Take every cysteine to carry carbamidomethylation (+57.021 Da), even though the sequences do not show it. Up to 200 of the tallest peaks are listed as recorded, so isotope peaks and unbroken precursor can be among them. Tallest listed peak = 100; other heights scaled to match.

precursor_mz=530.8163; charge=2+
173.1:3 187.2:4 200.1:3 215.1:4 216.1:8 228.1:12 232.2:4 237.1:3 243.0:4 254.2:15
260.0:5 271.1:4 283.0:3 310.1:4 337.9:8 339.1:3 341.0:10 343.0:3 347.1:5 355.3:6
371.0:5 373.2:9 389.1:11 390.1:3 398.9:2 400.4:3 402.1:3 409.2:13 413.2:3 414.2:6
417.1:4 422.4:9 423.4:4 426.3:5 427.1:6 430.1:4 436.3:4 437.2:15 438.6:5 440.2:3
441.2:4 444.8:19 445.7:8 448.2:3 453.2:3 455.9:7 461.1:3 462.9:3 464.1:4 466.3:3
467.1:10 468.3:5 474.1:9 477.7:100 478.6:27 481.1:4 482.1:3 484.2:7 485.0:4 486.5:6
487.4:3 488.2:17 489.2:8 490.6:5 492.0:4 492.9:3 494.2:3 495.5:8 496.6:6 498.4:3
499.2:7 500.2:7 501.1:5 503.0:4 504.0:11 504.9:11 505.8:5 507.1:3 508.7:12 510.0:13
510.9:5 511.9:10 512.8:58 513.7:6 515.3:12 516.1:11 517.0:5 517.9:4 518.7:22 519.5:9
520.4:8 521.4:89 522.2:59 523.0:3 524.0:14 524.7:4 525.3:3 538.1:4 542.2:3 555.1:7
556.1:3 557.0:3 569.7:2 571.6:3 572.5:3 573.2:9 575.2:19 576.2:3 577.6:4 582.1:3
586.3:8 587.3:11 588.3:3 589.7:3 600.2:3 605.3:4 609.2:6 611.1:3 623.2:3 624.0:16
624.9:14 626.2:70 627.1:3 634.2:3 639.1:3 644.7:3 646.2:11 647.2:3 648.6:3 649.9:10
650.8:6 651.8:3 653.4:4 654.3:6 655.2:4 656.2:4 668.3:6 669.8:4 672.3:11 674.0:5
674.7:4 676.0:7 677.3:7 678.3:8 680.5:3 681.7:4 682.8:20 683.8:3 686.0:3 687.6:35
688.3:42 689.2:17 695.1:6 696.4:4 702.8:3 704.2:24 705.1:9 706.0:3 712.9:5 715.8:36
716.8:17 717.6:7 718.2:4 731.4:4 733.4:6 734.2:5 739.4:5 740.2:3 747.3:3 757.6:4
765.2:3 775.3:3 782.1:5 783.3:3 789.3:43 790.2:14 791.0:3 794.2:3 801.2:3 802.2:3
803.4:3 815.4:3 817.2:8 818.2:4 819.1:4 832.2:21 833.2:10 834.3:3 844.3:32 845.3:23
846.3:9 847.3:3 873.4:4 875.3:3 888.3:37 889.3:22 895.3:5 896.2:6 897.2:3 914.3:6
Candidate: ATVTTVVELK
How sure: high
Next best: none
Chemical formula: C47H85N11O16; Error: +0.4 ppm; Intensity explained: 21%; Backbone bonds with an ion: 7 of 9; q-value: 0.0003; From protein: ATP synthase subunit O, mitochondrial (KP509_39G036800, A0A8T2Q0F1); Organism: Ceratopteris richardii; Precursor neutral mass: 1059.618 Da
Assigned peaks: 260.0 y2; 389.1 y3; 488.2 y4; 587.3 y5; 688.3 y6; 789.3 y7; 888.3 y8; 444.8 y8++; 373.2 b4; 474.1 b5; 573.2 b6; 672.3 b7; 254.2 b3-H2O; 521.4 p-H2O++; 390.1 y3 iso1; 588.3 y5 iso1; 689.2 y6 iso1; 790.2 y7 iso1; 889.3 y8 iso1

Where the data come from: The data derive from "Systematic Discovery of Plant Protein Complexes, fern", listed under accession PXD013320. The sample was taken from Ceratopteris richardii. Sample details: run type: fraction series; material: frond extract; extract: native extract, size exclusion chromatography. The digestion used trypsin. Spectra were acquired on Orbitrap Fusion. The fragment scans are low resolution (about ±0.5 m/z).